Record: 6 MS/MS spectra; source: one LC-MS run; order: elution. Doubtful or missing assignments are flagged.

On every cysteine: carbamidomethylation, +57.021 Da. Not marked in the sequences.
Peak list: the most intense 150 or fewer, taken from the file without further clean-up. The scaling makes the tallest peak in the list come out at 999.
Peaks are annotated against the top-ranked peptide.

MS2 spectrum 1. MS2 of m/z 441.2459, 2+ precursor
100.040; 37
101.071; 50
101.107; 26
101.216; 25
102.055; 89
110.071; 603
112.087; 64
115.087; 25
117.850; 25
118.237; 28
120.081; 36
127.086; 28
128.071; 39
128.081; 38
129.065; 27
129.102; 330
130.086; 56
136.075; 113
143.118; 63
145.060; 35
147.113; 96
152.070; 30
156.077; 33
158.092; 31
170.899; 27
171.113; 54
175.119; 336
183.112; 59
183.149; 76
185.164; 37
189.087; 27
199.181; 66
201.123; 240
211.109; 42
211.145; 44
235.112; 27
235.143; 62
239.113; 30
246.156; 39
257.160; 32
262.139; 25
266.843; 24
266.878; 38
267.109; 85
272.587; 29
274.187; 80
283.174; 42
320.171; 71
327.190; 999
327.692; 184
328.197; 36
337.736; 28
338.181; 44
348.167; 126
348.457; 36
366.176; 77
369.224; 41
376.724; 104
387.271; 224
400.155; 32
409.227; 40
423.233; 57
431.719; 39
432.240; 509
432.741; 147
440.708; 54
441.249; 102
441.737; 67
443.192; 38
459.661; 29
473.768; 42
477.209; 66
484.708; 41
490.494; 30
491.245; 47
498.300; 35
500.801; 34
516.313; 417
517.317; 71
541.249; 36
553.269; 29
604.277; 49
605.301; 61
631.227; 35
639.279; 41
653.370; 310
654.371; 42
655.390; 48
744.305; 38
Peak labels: y1+ +R = 175.119 | y2+ +V = 274.187 | y3+ +L = 387.271 | y4+ +E = 516.313 | y5+ +H = 653.370 | y5++ = 327.190 | y6++ +V = 376.724 | b3+ +EVH = 366.176 | y1-NH3+ = 158.092 | y2-NH3+ = 257.160 | y4-H2O+ = 498.300 | b2-H2O+ = 211.109 | b3-H2O+ = 348.167 | b4-H2O+ = 477.209 | a1+ = 102.055 | a2+ = 201.123 | a3+ = 338.181 | precursor-H2O++ = 432.240 | int HE-CO = 239.113 | int HE = 267.109 | imm H = 110.071 | imm R-NH3 = 112.087 | y5++ isotope = 327.692 | precursor-H2O++ isotope = 432.741 | y4+ isotope = 517.317 | y5+ isotope = 654.371
Likeliest peptide: EVHELVR
Certainty: 95%
Other candidates: none

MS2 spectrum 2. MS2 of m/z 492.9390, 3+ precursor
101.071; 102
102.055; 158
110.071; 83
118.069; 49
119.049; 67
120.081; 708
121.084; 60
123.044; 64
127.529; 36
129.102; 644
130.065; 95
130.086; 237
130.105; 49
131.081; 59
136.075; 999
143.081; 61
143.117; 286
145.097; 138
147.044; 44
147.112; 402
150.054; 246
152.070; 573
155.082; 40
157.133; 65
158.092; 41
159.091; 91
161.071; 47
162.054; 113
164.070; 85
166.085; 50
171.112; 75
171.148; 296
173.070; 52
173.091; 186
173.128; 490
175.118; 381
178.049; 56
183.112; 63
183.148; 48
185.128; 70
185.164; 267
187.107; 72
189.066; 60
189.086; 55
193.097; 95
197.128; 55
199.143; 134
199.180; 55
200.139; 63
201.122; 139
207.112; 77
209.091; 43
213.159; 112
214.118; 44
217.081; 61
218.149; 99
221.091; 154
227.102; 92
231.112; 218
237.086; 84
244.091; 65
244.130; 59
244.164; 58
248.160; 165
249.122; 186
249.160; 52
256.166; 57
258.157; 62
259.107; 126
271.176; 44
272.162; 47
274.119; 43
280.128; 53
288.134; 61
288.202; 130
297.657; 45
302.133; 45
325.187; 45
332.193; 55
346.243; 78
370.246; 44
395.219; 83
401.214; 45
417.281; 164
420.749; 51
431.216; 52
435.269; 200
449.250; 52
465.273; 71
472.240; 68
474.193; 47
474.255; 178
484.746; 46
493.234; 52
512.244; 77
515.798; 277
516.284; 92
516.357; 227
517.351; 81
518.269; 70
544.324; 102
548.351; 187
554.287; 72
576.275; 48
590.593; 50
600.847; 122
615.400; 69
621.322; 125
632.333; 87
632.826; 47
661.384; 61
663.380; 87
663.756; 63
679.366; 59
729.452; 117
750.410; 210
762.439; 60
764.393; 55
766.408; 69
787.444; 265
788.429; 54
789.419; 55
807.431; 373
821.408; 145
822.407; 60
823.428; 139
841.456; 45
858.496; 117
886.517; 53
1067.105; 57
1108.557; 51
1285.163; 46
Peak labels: y1+ +K = 147.112 | y2+ +A = 218.149 | y3+ +K = 346.243 | y4+ +A = 417.281 | y7+ +NVV = 729.452 | y8+ +E = 858.496 | y9++ +A = 465.273 | y10++ +T = 515.798 | y12++ +GL = 600.847 | y1-H2O+ = 129.102 | y1-NH3+ = 130.086 | y2-H2O+ = 200.139 | y2-NH3+ = 201.122 | y8-H2O++ = 420.749 | b2-H2O+ = 259.107 | b12-H2O++ = 621.322 | a1+ = 102.055 | a2+ = 249.122 | int AKA = 271.176 | int GLT = 272.162 | int TAE = 302.133 | int VAKA = 370.246 | imm F = 120.081 | imm F isotope = 121.084 | y1-H2O+ isotope = 130.105
Likeliest peptide: EFGLTAENVVAKAK
Certainty: 99%
Other candidates: none
Source protein: transketolase (AXG93_3340s1130, A0A176VV86)
Taxon: Marchantia polymorpha

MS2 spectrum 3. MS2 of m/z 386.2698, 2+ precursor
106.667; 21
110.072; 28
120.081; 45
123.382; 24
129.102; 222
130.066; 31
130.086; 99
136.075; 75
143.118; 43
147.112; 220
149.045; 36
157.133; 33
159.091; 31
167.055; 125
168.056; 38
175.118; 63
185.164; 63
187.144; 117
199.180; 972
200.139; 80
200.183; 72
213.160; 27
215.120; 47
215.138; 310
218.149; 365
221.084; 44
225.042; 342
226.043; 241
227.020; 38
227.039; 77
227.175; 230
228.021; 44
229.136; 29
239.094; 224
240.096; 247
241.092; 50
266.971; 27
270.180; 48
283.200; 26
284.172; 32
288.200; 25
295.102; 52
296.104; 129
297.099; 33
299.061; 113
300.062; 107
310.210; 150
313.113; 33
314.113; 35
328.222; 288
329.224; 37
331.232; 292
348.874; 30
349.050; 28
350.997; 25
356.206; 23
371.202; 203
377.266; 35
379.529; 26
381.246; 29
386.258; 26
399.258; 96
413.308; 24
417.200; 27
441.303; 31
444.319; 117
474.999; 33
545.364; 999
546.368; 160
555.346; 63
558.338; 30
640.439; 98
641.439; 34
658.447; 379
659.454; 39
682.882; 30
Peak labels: y1+ +K = 147.112 | y2+ +A = 218.149 | y3+ +L = 331.232 | y4+ +L = 444.319 | y5+ +T = 545.364 | y6+ +L = 658.447 | b2+ +LL = 227.175 | b3+ +T = 328.222 | b4+ +L = 441.303 | y1-H2O+ = 129.102 | y1-NH3+ = 130.086 | y2-H2O+ = 200.139 | y6-H2O+ = 640.439 | b3-H2O+ = 310.210 | a2+ = 199.180 | a4+ = 413.308 | precursor-H2O++ = 377.266 | int LT-CO = 187.144 | int LT = 215.138 | int TLLA = 399.258 | a2+ isotope = 200.183 | b3+ isotope = 329.224 | y5+ isotope = 546.368 | y6-H2O+ isotope = 641.439 | y6+ isotope = 659.454
Likeliest peptide: LLTLLAK
Certainty: 95%
Other candidates: none
Source protein: Acyl-coenzyme A oxidase (AXG93_1154s1820, A0A176WTU5)
Taxon: Marchantia polymorpha

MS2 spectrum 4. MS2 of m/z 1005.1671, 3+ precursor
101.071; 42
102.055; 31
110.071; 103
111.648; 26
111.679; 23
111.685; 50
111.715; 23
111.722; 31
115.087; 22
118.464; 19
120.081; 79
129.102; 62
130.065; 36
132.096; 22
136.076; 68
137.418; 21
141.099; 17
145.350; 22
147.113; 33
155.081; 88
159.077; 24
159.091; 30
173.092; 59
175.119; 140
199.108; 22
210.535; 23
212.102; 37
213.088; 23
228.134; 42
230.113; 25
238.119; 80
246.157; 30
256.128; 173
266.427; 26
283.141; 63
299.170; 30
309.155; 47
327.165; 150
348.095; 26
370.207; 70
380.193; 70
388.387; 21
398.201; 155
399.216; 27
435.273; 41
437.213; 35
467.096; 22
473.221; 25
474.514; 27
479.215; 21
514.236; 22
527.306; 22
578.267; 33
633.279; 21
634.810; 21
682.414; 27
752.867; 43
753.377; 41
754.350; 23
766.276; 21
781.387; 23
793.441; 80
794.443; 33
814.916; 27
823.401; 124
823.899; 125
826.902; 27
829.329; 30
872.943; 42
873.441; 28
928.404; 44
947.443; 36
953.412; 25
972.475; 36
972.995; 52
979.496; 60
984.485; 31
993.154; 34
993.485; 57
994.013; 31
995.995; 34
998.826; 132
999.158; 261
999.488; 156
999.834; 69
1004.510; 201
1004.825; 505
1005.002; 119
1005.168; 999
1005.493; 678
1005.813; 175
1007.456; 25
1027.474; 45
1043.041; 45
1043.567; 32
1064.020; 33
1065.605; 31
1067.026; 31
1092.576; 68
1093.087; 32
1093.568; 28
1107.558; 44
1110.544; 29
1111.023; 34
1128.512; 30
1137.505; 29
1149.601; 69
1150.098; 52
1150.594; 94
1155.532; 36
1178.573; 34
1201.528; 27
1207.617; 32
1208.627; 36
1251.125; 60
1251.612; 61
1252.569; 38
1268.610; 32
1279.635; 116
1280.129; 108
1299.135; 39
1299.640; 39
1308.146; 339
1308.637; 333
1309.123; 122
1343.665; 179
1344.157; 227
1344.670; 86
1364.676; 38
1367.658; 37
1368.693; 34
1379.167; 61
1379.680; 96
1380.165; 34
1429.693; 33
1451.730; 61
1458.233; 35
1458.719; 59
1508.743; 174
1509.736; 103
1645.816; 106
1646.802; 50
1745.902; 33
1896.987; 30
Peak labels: no assignments
Likeliest peptide: unidentified

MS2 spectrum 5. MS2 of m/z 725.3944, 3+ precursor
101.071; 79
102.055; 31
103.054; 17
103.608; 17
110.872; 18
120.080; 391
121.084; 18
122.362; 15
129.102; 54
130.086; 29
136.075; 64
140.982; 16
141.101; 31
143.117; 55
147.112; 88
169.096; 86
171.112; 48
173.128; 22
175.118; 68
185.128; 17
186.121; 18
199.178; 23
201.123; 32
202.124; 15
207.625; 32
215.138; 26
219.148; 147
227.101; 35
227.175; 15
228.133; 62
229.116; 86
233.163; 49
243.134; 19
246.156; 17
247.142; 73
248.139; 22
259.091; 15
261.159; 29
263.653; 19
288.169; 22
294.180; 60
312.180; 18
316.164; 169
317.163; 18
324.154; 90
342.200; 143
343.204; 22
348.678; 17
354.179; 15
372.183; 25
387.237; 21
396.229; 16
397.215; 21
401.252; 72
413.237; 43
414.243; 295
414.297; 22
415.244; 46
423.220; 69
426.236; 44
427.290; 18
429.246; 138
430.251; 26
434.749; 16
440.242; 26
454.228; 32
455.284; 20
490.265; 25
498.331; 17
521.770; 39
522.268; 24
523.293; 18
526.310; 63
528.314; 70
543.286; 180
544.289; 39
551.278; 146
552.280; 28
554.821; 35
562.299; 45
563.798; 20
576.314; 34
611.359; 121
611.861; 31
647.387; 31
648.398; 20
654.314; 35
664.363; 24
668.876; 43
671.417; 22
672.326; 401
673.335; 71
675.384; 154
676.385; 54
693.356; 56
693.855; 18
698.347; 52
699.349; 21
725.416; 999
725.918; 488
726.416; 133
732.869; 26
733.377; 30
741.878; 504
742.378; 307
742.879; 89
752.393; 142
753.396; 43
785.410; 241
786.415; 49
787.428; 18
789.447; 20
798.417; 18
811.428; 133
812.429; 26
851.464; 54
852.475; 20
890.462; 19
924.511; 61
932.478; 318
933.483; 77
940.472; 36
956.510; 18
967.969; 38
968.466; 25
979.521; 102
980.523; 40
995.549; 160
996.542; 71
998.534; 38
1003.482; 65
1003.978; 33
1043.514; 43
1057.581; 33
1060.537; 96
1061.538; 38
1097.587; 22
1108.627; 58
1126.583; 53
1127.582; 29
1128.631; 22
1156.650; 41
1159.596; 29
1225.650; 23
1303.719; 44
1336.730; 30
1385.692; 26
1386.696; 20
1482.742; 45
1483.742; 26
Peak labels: no assignments
Likeliest peptide: unassigned

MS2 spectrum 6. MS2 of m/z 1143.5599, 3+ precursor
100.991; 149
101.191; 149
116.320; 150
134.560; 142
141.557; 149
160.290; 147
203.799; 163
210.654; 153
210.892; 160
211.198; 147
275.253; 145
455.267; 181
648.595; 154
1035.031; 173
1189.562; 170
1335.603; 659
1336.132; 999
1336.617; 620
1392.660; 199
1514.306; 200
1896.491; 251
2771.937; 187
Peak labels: no assignments
Likeliest peptide: not identified

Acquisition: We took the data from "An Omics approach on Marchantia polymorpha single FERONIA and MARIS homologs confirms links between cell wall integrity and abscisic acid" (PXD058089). Material from Marchantia polymorpha was analysed. Sample details: run type: fraction series; material: thallus with rhizoids; pooled conditions: Tak-1, Tak-2, Mpfer-1, Mpmri-1; extract: strong cation exchange fractionation; fraction: SCX fraction 8. The proteins underwent trypsin digestion. Fragmentation was carried out by HCD, with Q Exactive Plus as the instrument.